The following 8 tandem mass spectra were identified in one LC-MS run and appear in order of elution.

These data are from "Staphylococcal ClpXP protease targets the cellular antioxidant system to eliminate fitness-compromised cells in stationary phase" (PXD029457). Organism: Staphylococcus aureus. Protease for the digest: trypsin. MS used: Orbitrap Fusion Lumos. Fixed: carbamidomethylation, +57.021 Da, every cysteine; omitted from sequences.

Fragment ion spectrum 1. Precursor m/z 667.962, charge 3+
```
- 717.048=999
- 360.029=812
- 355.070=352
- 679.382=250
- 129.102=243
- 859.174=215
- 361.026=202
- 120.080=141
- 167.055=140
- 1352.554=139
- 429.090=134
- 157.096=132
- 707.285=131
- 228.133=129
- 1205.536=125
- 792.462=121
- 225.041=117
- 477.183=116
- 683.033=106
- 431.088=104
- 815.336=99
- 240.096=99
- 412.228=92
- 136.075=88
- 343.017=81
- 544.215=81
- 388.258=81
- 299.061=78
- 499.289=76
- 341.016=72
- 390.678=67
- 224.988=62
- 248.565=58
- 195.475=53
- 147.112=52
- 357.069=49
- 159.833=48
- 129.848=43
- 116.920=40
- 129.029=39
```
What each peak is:
147.11: y_1
412.23: y_3
1352.55: y_11
157.10: b_2
228.13: b_3
129.10: a_2
120.08: F immonium
Candidates, best first: {"GVAFGAM(+15.99)FSDSEDLM(+15.99)HQK": "probable, 90%"}
Formula: C85H128N22O30S2 | Cleavages seen: 5 of 17 | Protein match: Putative dipeptidase SAV1751 (SAV1751, Q7A2R1) | Order not shown by the fragments: G1-V2, F4-M7, F8-M15, H16-Q17

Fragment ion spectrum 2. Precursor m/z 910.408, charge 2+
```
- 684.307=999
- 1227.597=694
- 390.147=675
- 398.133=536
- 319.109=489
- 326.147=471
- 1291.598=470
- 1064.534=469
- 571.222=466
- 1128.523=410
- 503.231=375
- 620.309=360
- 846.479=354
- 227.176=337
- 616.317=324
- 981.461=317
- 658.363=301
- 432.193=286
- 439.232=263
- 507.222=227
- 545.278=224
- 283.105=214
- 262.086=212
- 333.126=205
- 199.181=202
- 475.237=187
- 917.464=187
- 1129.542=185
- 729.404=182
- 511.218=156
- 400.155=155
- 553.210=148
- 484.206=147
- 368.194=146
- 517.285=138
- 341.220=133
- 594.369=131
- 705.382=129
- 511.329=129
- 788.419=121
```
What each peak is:
705.38: y_7
981.46: y_9
1128.52: y_10
1291.60: y_11
788.42: y_8-CH4SO
1227.60: y_11-CH4SO
283.11: b_3-H2O
398.13: b_4-H2O
511.22: b_5-H2O
Candidates, best first: {"EGNDLYFEM(+15.99)SDSGVIK": "probable, 90%"}
Formula: C78H118N18O30S | Cleavages seen: 4 of 15 | Protein match: ATP synthase subunit beta (atpD, P63679) | Order not shown by the fragments: E1-L5, E8-M9, S10-K16

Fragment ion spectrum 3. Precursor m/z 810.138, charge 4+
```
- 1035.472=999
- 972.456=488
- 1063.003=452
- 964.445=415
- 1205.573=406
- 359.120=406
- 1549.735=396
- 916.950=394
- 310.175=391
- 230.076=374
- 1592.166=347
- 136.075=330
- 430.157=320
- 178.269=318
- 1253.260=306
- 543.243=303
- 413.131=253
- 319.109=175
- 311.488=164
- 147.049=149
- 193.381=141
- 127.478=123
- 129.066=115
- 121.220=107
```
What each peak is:
310.18: y_2
964.45: y_8
1035.47: y_9
1205.57: y_11
916.95: y_17++
230.08: b_2
359.12: b_3
430.16: b_4
543.24: b_5
972.46: y_18-NH3++
413.13: b_4-NH3
136.08: Y immonium
Candidates, best first: {"DNEALSTGVNIYQGQVTNQGLASSHDLDYK": "probable, 90%"}
Formula: C137H213N39O52 | Cleavages seen: 9 of 29 | Protein match: Alanine dehydrogenase 1 (ald1, P63478) | Order not shown by the fragments: D1-N2, S6-Q13, G14-Q19, G20-L21, S23-D28, Y29-K30

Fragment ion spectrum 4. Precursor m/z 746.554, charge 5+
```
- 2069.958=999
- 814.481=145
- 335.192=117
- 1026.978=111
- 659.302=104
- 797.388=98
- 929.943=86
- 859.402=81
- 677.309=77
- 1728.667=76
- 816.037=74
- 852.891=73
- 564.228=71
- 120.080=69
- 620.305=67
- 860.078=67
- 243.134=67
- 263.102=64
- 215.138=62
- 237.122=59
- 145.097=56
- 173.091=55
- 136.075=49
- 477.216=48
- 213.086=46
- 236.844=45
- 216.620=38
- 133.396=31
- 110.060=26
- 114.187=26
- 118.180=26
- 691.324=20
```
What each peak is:
335.19: y_3
797.39: y_15++
929.94: y_17++
2069.96: y_19
859.40: y_23+++
173.09: b_2
564.23: b_5
677.31: b_6
852.89: y_16-NH3++
1026.98: y_19-NH3++
659.30: b_6-H2O
145.10: a_2
215.14: int. TI
243.13: int. LE
263.10: int. DF
477.22: int. PNHQ
120.08: F immonium
136.08: Y immonium
Candidates, best first: {"ATEDFIFDTILETYPNHQVLGEEGHGHDIDTSK": "probable, 90%"}
Formula: C164H242N42O58 | Cleavages seen: 8 of 32 | Order not shown by the fragments: A1-T2, E3-F5, F7-I10, L11-Y14, P15-N16, H17-Q18, V19-D30, T31-K33

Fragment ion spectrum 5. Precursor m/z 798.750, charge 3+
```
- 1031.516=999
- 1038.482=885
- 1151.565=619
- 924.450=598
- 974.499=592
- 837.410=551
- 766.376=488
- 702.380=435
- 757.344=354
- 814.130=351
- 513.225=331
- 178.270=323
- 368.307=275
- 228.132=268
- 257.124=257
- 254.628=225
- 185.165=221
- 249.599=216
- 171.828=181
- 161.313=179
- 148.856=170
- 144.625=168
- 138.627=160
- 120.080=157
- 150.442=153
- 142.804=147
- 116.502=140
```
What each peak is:
766.38: y_7
837.41: y_8
924.45: y_9
1038.48: y_10
1151.57: y_11
1031.52: b_10
702.38: y_7-CH4SO
228.13: int. IN
257.12: int. QQ
120.08: F immonium
Candidates, best first: {"IAQQTFGGLDIVINSAGQM(+15.99)LSSK": "probable, 90%"}
Formula: C103H172N28O35S | Cleavages seen: 6 of 22 | Protein match: Uncharacterized oxidoreductase SAV2478 (SAV2478, Q99RF5) | Order not shown by the fragments: I1-D10, I11-V12, G17-K23

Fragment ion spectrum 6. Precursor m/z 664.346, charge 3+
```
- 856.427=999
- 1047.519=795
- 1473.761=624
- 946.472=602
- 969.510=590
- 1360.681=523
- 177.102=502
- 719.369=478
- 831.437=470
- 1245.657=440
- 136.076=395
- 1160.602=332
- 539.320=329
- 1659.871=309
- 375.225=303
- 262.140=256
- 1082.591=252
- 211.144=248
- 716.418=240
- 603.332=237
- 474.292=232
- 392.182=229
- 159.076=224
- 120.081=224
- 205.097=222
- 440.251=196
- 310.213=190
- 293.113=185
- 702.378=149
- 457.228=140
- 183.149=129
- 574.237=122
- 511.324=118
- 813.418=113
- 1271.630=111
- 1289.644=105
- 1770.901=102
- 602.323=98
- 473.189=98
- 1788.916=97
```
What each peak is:
262.14: y_2
375.23: y_3
474.29: y_4
603.33: y_5
716.42: y_6
946.47: y_8
1047.52: y_9
1289.64: y_11
159.08: b_2
440.25: b_5
539.32: b_6
702.38: b_7
1271.63: y_11-H2O
813.42: b_8-H2O
511.32: a_6
183.15: int. PL-CO
211.14: int. PL
293.11: int. YE
310.21: int. PLV
392.18: int. VYE
457.23: int. DLEV
473.19: int. DDLE
136.08: Y immonium
Candidates, best first: {"TGAPLVYELTDDLEVIDK": "secure, 99%"}
Formula: C89H143N19O32 | Cleavages seen: 11 of 17 | Protein match: 2,3-bisphosphoglycerate-dependent phosphoglycerate mutase (gpmA, P65708) | Order not shown by the fragments: T1-G2, A3-L5, E8-L9, D17-K18
Probably mixed in: GFESVIDYLLHSQEVTR, charge 3, m/z 665.01; its peaks: b_2 205.10, y_6 719.37, y_7 856.43, y_8 969.51, y_9 1082.59, y_10 1245.66, y_11 1360.68, y_12 1473.76, y_14 1659.87, y_15 1788.92

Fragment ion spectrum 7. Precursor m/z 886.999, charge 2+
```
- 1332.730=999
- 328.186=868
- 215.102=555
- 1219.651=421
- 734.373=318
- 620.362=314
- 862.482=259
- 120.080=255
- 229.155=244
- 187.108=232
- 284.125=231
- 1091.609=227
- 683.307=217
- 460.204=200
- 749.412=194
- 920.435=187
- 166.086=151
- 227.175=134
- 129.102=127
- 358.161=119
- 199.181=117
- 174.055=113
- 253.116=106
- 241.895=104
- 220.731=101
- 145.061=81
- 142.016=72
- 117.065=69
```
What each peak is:
620.36: y_6
749.41: y_7
862.48: y_8
1219.65: y_11
1332.73: y_12
215.10: b_2
328.19: b_3
129.10: y_1-H2O
187.11: a_2
199.18: int. LI-CO
227.18: int. LI
358.16: int. IED
Candidates, best first: {"DVLIIEDILETGTTLK": "probable, 90%"}
Formula: C79H137N17O28 | Cleavages seen: 7 of 15 | Protein match: Hypoxanthine-guanine phosphoribosyltransferase (hpt, P65827) | Order not shown by the fragments: D1-V2, E6-I8, T11-K16

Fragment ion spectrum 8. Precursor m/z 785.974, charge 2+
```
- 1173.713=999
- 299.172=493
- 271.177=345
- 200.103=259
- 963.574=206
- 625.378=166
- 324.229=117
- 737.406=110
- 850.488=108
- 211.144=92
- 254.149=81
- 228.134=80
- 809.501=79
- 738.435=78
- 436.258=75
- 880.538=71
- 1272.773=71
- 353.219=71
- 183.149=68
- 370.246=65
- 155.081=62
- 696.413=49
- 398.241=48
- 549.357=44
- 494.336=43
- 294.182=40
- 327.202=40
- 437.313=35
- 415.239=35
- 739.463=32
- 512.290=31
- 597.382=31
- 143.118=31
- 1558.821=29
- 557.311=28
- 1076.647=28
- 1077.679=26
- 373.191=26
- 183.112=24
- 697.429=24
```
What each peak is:
294.18: y_2
436.26: y_4
737.41: y_7
850.49: y_8
963.57: y_9
1076.65: y_10
1173.71: y_11
1272.77: y_12
200.10: b_3
299.17: b_4
398.24: b_5
271.18: a_4
370.25: a_5
183.15: int. PI-CO
211.14: int. PI
228.13: int. GAV
324.23: int. PIL
327.20: int. GAVV
373.19: int. GMIA
415.24: int. LLGM
437.31: int. PILL
494.34: int. PILLG
625.38: int. PILLGM
Candidates, best first: {"AGAVVPILLGMIAAFK": "secure, 99%"}
Formula: C75H127N17O17S | Cleavages seen: 9 of 15 | Order not shown by the fragments: A1-A3, G10-I12, F15-K16